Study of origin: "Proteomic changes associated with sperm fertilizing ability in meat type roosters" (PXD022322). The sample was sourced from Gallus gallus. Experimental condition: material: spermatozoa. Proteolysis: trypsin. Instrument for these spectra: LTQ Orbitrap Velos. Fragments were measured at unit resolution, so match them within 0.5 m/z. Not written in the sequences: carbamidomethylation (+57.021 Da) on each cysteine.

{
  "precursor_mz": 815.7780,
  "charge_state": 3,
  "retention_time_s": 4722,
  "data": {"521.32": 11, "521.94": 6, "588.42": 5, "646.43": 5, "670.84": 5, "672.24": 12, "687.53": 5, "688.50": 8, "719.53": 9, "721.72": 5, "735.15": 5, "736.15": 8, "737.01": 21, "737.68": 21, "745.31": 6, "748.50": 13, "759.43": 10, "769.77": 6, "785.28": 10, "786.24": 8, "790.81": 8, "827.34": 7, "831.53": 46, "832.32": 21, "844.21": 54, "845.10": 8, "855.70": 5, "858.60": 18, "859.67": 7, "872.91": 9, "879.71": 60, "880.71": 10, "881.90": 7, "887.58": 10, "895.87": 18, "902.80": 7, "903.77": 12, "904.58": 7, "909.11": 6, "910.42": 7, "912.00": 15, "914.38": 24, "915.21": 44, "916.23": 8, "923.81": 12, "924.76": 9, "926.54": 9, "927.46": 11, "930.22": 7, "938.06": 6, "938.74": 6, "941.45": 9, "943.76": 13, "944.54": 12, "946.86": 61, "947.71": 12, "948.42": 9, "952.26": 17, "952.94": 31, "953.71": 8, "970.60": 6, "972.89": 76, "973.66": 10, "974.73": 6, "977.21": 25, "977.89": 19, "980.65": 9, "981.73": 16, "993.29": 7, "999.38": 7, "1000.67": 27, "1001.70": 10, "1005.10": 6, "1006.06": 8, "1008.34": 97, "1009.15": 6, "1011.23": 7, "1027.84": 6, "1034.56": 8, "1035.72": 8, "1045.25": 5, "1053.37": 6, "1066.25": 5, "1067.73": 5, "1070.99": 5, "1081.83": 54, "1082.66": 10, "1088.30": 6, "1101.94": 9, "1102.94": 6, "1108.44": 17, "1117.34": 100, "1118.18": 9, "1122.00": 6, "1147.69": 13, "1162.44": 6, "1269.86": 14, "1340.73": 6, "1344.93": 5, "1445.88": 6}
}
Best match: IVAFADAAVDPIDFPIAPAHAVPK [confident]
Molecular formula: C116H177N27O31
Monoisotopic mass: 2444.3104 Da
Intensity explained: 43%
Bonds covered: 14 of 23
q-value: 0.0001
From protein: acetyl-CoA C-acetyltransferase (ACAT1, A0A8V0XE68)
Location: 306-329
Protein's organism: Gallus gallus
Residues the ladder does not order: I1-V2, P11-D13, P15-A17, P18-A19, H20-V22, P23-K24
Fragment assignments:
mz,ion
688.50,y13²⁺ or b7
719.53,y7
737.01,y14²⁺
759.43,b8
844.21,y16²⁺
858.60,b9
859.67,b9 13C
879.71,y17²⁺
903.77,b18-H2O²⁺ or y9
915.21,y18²⁺
948.42,b19²⁺
972.89,y19²⁺
1000.67,y10
1001.70,y10 13C
1008.34,y20²⁺
1081.83,y21²⁺
1101.94,b22²⁺
1117.34,y22²⁺
1147.69,y11
1445.88,b14